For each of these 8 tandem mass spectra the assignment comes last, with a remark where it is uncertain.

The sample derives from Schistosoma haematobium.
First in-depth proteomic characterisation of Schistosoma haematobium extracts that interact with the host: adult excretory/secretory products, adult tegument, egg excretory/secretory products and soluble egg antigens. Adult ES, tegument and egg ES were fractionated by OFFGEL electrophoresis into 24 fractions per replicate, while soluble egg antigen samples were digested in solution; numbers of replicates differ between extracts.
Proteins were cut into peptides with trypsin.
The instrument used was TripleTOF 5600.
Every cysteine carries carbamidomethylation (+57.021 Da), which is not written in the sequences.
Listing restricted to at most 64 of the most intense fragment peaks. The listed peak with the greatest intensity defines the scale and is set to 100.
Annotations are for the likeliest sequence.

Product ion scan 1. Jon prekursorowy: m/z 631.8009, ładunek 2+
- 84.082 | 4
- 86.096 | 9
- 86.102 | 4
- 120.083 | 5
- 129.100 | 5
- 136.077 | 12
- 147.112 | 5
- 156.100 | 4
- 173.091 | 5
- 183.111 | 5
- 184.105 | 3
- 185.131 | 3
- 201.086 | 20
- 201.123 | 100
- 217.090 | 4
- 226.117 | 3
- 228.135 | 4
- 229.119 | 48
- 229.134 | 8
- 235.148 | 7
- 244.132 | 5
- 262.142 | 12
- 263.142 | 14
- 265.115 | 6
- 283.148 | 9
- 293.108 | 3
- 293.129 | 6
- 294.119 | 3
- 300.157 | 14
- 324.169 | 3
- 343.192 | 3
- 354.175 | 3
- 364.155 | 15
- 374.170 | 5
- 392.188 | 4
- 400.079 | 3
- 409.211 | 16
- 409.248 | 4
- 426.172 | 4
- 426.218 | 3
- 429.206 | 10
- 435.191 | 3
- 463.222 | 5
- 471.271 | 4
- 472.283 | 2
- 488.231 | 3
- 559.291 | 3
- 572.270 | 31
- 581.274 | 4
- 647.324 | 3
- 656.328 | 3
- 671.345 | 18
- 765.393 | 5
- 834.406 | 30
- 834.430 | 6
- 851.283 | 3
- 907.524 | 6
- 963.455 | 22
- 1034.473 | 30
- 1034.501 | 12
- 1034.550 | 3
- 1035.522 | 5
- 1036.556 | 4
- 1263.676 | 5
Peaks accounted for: 147.112 y1 +K, 262.142 y2 +D, 409.211 y3 +F, 572.270 y4 +Y, 671.345 y5 +V, 834.406 y6 +Y, 963.455 y7 +E, 1034.473 y8 +A, 229.119 b2 +DL, 300.157 b3 +A, 429.206 b4 +E, 244.132 y2-H2O, 392.188 y3-NH3, 201.123 a2, 185.131 int(LA), 201.086 int(AE), 263.142 int(YV), 364.155 int(AEY), 463.222 int(AEYV), 84.082 K-NH3 immonium, 86.096 L/I immonium, 120.083 F immonium, 136.077 Y immonium
Hits:
- DLAEYVYFDK, probability 0.99
Theoretical neutral mass: 1261.5867 Da

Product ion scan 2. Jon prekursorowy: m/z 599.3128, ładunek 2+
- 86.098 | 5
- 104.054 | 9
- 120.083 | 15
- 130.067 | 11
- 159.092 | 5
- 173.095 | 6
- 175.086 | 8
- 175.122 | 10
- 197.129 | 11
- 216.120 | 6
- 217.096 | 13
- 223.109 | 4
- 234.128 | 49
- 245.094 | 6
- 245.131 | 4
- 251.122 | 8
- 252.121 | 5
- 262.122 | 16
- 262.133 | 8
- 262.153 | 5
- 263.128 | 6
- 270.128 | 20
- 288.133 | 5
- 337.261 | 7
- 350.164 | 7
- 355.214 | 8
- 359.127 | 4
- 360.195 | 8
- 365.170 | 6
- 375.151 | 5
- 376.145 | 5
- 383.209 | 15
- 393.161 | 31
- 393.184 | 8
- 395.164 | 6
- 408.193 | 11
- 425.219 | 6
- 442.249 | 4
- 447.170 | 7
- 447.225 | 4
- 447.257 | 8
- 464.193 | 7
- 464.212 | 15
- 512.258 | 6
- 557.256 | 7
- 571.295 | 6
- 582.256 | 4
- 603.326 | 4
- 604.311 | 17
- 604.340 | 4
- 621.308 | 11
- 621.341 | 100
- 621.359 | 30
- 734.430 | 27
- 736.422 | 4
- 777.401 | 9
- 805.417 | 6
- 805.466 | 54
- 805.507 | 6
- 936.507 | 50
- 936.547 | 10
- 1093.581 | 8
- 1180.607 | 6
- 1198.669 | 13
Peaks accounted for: 175.122 y1 +R, 262.153 y2 +S, 425.219 y3 +Y, 621.341 y5 +PV, 734.430 y6 +I, 805.466 y7 +A, 936.507 y8 +M, 262.122 b2 +NF, 393.161 b3 +M, 245.131 y2-NH3, 408.193 y3-NH3, 603.326 y5-H2O, 604.311 y5-NH3, 245.094 b2-NH3, 375.151 b3-H2O, 447.170 b4-NH3, 234.128 a2, 365.170 a3, 197.129 int(PV), 360.195 int(PVY), 447.225 int(PVYS), 86.098 L/I immonium, 104.054 M immonium, 120.083 F immonium
Hits:
- NFMAIPVYSR, probability 0.99
Theoretical neutral mass: 1196.6012 Da

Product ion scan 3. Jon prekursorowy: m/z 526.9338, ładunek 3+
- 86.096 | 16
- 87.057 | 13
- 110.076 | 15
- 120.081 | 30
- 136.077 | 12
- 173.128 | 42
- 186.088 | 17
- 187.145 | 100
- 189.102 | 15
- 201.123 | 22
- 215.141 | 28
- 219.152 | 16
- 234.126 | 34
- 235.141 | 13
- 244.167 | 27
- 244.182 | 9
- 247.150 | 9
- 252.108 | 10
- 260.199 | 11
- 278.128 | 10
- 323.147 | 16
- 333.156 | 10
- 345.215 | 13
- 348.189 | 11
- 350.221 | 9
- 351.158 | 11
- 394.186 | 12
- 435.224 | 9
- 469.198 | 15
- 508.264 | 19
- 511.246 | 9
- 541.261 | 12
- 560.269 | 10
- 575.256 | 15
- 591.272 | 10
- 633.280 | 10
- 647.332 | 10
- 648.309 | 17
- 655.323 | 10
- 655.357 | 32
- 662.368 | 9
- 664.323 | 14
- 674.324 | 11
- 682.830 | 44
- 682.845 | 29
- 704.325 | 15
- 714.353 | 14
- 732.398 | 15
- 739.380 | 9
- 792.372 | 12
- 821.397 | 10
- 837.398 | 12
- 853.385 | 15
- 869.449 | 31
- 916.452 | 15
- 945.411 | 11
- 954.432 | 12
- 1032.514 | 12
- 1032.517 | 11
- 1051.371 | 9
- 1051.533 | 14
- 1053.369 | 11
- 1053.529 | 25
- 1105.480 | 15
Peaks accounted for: 260.199 y2 +IK, 732.398 y7, 869.449 y8 +H, 435.224 y8(2+), 1032.514 y9 +Y, 682.830 y12(2+) +ANF, 739.380 y13(2+) +L, 215.141 b2 +TL, 674.324 y12-NH3(2+), 187.145 a2, 333.156 int(ANF), 86.096 L/I immonium, 87.057 N immonium, 120.081 F immonium, 136.077 Y immonium
Hits:
- TLANFYHASGEQIK, probability 0.90
Theoretical neutral mass: 1577.7838 Da

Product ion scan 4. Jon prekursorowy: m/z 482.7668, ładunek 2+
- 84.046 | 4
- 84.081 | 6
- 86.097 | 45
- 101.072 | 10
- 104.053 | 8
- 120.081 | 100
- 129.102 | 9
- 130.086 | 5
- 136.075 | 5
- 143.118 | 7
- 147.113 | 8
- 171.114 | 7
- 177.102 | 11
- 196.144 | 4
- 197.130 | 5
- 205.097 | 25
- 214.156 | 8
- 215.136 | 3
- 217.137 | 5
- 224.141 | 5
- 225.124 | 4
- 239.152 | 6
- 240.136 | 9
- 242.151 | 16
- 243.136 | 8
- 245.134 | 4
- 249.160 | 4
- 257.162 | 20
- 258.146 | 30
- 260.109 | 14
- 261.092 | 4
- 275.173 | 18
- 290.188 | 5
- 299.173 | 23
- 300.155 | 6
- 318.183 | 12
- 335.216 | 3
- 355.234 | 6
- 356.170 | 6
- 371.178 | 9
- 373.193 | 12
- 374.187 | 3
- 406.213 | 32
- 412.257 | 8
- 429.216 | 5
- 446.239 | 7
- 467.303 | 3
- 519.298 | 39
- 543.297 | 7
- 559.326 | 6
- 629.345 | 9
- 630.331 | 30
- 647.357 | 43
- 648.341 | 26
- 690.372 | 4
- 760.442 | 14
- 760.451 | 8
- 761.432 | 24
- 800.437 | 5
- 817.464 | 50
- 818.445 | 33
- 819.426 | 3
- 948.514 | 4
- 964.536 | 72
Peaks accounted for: 147.113 y1 +K, 275.173 y2 +Q, 406.213 y3 +M, 519.298 y4 +L, 647.357 y5 +Q, 760.442 y6 +I, 817.464 y7 +G, 205.097 b2 +FG, 318.183 b3 +I, 446.239 b4 +Q, 559.326 b5 +L, 690.372 b6 +M, 129.102 y1-H2O, 130.086 y1-NH3, 257.162 y2-H2O, 258.146 y2-NH3, 630.331 y5-NH3, 800.437 y7-NH3, 429.216 b4-NH3, 177.102 a2, 290.188 a3, 964.536 precursor, 143.118 int(GI-CO), 171.114 int(GI), 214.156 int(IQ-CO), 217.137 int(LM-CO), 242.151 int(IQ), 245.134 int(LM), 260.109 int(MQ), 299.173 int(GIQ), 355.234 int(IQL), 373.193 int(QLM), 412.257 int(GIQL), 84.046 Q-NH3 immonium, 84.081 K-NH3 immonium, 86.097 L/I immonium, 101.072 Q immonium, 104.053 M immonium, 120.081 F immonium
Hits:
- FGIQLMQK, probability 0.99
Theoretical neutral mass: 963.5212 Da

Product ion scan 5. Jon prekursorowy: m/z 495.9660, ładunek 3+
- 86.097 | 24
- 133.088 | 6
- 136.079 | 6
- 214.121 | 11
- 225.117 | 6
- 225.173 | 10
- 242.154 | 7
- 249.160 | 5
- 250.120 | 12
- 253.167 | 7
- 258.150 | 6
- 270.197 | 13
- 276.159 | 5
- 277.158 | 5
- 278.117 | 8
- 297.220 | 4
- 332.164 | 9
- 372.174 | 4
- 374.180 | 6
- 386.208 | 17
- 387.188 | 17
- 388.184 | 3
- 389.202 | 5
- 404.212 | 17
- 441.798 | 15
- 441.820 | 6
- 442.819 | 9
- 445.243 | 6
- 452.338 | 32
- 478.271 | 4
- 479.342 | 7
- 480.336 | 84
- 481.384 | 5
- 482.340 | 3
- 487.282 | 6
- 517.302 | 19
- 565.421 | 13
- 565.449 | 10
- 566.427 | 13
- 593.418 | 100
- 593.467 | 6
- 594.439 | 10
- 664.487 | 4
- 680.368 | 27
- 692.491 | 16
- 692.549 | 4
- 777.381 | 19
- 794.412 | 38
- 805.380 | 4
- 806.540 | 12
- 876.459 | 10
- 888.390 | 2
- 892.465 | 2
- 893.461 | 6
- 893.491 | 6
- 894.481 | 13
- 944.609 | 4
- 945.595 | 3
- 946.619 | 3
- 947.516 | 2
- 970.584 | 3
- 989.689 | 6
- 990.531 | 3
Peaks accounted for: 276.159 y2 +EK, 404.212 y3 +Q, 517.302 y4 +I, 680.368 y5 +Y, 794.412 y6 +N, 893.461 y7 +V, 270.197 b2 +RL, 480.336 b4 +PL, 593.418 b5 +I, 692.491 b6 +V, 806.540 b7 +N, 258.150 y2-H2O, 386.208 y3-H2O, 387.188 y3-NH3, 777.381 y6-NH3, 389.202 y6-NH3(2+), 876.459 y7-NH3, 253.167 b2-NH3, 452.338 a4, 565.421 a5, 214.121 int(VN), 242.154 int(IQ), 249.160 int(YI-CO), 250.120 int(NY-CO), 277.158 int(YI), 278.117 int(NY), 86.097 L/I immonium, 136.079 Y immonium
Hits:
- RLPLIVNYIQEK, probability 0.99
Theoretical neutral mass: 1484.8715 Da

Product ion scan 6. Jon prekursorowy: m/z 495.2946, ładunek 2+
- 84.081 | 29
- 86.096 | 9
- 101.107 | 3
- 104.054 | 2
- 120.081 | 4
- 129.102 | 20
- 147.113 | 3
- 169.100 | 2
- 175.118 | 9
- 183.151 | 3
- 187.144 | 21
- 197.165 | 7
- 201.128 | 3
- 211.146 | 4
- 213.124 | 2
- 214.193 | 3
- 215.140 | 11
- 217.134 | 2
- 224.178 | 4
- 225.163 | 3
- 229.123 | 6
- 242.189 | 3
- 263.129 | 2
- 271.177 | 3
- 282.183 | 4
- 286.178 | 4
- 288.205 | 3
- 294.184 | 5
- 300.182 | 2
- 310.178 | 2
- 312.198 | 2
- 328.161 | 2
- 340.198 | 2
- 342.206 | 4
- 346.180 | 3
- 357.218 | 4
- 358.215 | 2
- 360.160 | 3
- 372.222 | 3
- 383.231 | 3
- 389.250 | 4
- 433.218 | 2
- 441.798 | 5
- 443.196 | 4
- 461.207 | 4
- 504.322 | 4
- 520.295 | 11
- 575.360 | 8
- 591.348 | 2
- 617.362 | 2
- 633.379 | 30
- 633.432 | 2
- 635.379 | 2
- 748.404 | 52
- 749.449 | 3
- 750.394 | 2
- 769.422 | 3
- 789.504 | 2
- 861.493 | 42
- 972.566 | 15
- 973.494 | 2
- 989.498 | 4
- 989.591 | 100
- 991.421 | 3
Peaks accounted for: 175.118 y1 +R, 288.205 y2 +I, 389.250 y3 +T, 520.295 y4 +M, 633.379 y5 +L, 748.404 y6 +D, 861.493 y7 +L, 242.189 b2 +KL, 357.218 b3 +D, 271.177 y2-NH3, 372.222 y3-NH3, 224.178 b2-H2O, 225.163 b2-NH3, 101.107 a1, 214.193 a2, 989.591 precursor, 342.206 int(LDL), 346.180 int(LMT), 360.160 int(DLM), 461.207 int(DLMT), 84.081 K-NH3 immonium, 86.096 L/I immonium, 104.054 M immonium
Hits:
- KLDLMTIR, probability 0.99
Theoretical neutral mass: 988.5739 Da

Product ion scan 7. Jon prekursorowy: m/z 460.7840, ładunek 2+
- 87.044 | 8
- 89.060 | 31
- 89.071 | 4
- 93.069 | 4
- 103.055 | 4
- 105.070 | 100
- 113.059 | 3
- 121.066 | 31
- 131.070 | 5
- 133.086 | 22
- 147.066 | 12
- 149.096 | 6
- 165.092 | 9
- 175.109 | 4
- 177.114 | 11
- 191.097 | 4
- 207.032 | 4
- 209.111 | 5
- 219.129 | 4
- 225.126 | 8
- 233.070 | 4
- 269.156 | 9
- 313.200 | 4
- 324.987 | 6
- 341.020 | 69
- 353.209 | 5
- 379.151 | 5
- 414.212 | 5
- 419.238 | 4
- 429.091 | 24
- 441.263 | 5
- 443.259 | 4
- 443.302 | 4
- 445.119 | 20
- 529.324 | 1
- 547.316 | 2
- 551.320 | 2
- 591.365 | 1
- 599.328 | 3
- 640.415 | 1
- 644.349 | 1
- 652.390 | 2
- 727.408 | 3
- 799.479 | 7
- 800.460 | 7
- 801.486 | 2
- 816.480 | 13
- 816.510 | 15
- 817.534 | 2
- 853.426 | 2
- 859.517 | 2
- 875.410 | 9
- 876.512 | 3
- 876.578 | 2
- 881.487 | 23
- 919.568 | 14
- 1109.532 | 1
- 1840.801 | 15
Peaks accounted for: no assignments
Hits: no confident match

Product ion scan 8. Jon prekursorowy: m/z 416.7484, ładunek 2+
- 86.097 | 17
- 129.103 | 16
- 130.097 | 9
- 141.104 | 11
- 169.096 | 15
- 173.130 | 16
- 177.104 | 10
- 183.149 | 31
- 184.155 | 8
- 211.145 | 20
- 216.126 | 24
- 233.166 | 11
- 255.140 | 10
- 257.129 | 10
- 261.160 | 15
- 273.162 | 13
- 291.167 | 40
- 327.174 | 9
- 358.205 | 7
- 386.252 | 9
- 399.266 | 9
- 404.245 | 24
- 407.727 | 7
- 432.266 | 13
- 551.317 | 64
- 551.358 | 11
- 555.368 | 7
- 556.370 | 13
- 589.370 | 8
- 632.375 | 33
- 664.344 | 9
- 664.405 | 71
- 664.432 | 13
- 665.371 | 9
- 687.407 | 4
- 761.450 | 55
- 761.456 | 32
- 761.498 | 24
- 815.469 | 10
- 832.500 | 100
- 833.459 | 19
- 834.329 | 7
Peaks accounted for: 291.167 y3 +GSK, 404.245 y4 +L, 551.317 y5 +F, 664.405 y6 +I, 761.456 y7 +P, 169.096 b2 +AP, 129.103 y1-H2O, 141.104 a2, 86.097 L/I immonium
Hits:
- APIFLGSK, probability 0.90
Theoretical neutral mass: 831.4854 Da